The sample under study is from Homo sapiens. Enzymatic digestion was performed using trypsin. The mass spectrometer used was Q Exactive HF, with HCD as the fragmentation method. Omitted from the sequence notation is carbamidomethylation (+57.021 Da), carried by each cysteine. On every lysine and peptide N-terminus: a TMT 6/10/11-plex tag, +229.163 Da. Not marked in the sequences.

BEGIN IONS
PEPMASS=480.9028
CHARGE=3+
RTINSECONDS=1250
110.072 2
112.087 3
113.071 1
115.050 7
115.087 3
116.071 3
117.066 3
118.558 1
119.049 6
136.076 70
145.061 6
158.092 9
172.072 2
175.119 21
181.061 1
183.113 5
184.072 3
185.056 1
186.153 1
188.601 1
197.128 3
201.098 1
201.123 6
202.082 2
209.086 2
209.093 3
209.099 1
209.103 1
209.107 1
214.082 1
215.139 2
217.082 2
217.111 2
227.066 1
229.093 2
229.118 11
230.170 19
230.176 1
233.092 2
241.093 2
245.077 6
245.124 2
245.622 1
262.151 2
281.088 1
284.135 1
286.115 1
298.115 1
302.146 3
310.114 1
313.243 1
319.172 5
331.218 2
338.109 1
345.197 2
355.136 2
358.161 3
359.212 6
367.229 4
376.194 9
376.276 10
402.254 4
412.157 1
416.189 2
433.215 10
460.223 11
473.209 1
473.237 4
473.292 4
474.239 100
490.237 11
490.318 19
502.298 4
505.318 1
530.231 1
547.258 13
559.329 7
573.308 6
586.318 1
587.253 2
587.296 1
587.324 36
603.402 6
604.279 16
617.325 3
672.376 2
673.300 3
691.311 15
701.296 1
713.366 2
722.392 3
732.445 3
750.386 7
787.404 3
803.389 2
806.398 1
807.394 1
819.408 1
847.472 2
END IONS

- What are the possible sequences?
  EDIYSGGGGGGSR (prob. 0.99)

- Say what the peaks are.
  112.09 is Imm-R-17, 115.05 is int. GG, 117.07 is int. SG-28, 136.08 is Imm-Y, 145.06 is int. SG, 158.09 is y1-17, 172.07 is int. GGG, 175.12 is y1, 184.07 is int. SGG-18, 188.60 is y4^2+, 201.12 is int. DI-28, 202.08 is int. SGG, 217.11 is y5^2+, 229.09 is int. GGGG, 229.12 is int. DI, 230.17 is whole tag, 245.12 is y2-17, 245.62 is y6^2+, 262.15 is y2, 302.15 is y3-17, 319.17 is y3, 331.22 is a1, 359.21 is b1, 376.19 is y4, 416.19 is y5-17, 433.22 is y5, 473.21 is y6-17, 474.24 is b2, 490.24 is y6, 530.23 is y7-17, 547.26 is y7, 559.33 is a3, 587.25 is y8-17, 587.32 is b3, 604.28 is y8, 673.30 is y9-18, 691.31 is y9, 722.39 is a4, 750.39 is b4, 819.41 is b5-18

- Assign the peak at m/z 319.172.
  For m/z 319.172, the assignment is y3: the last 3 residues (GSR), charge 1+.

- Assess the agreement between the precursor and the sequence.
  A theoretical m/z of 480.9021 puts the error at +1.5 ppm.